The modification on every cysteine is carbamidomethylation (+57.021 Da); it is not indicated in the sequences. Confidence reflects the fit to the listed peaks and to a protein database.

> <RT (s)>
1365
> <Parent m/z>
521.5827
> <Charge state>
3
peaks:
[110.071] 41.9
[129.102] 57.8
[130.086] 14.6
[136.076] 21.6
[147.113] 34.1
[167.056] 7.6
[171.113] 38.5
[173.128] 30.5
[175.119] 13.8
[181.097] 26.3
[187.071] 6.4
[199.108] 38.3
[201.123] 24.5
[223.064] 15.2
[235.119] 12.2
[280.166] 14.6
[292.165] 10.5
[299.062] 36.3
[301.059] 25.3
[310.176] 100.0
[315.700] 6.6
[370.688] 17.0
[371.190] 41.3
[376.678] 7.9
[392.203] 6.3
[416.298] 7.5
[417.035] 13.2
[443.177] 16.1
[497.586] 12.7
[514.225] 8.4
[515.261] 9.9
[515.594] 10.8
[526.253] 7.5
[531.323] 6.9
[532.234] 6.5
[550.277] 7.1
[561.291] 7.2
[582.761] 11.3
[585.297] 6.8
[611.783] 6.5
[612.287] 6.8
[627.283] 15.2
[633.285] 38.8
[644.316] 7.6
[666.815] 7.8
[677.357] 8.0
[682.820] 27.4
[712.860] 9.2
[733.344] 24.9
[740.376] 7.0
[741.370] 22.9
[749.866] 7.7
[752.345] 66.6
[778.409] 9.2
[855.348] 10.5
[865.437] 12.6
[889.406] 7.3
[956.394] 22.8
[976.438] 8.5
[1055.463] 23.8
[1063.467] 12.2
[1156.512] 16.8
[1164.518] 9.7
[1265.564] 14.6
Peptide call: PTVTTSSHPETDYK, 99%
Chemical formula: C67H103N17O26 | Calculated monoisotopic mass: 1561.7260 Da | Mass error: +0.2 ppm | Intensity explained: 62% | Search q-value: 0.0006 | Source protein: Serine/threonine-protein kinase 38 (Stk38, Q91VJ4) | Taxon: Mus musculus | Observed mass: 1561.726 Da | Order not shown by the fragments: P9-E10, T11-D12
Matched peaks:
m/z 110.071: imm H
m/z 129.102: y(1)-18
m/z 130.086: y(1)-17
m/z 136.076: imm Y
m/z 147.113: y(1)
m/z 171.113: a(2)
m/z 173.128: internal TV-28
m/z 181.097: b(2)-18
m/z 199.108: b(2)
m/z 201.123: internal TV
m/z 235.119: internal HP
m/z 280.166: b(3)-18
m/z 292.165: y(2)-18
m/z 310.176: y(2)
m/z 376.678: y(6)^2
m/z 443.177: internal PETD
m/z 526.253: y(4)
m/z 532.234: y(9)^2
m/z 582.761: y(10)^2
m/z 627.283: b(12)^2
m/z 633.285: y(11)^2
m/z 682.820: y(12)^2
m/z 733.344: y(13)^2
m/z 752.345: y(6)
m/z 889.406: y(7)
m/z 976.438: y(8)
m/z 1063.467: y(9)
m/z 1164.518: y(10)
m/z 1265.564: y(11)

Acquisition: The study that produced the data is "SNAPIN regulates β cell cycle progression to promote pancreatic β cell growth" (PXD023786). Source organism: Mus musculus. Experimental condition: strain: Min6; material: pancreatic beta cell line cells; treatment: anti-Flag pull-down; extract: Flag immunoprecipitation eluate. The protein sample was treated with trypsin for digestion. Instrument used: Orbitrap Fusion Lumos. Fragmentation used: HCD.